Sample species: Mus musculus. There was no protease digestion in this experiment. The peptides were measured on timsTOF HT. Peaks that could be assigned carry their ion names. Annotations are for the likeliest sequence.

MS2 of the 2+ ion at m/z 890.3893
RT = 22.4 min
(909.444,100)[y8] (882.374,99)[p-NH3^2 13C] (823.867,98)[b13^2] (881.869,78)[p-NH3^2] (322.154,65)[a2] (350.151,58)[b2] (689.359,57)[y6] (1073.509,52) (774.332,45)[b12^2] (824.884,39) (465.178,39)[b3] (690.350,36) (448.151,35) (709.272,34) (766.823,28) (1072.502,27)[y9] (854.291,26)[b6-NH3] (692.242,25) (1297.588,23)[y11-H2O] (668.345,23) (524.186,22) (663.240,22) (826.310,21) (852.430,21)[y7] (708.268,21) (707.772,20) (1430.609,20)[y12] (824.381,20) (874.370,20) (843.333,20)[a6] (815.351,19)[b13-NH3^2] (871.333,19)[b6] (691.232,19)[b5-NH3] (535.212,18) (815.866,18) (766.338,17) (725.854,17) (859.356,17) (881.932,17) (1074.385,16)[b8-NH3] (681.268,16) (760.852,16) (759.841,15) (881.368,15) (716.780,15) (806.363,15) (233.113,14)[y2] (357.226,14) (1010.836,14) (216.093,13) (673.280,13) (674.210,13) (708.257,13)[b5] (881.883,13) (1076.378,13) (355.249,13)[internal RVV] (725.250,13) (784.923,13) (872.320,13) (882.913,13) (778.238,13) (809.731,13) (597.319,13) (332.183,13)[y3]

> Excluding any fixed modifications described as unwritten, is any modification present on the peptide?
None.

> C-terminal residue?
That is aspartate (D).

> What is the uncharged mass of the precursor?
Using (m/z − 1.00728) × 2, the mass is 1778.764 Da.

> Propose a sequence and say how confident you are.
WYDNEYGYSNRVVD
Match probability: 99%

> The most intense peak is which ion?
Peak at m/z 909.444, assigned y8: the last 8 residues (GYSNRVVD), charge 1+.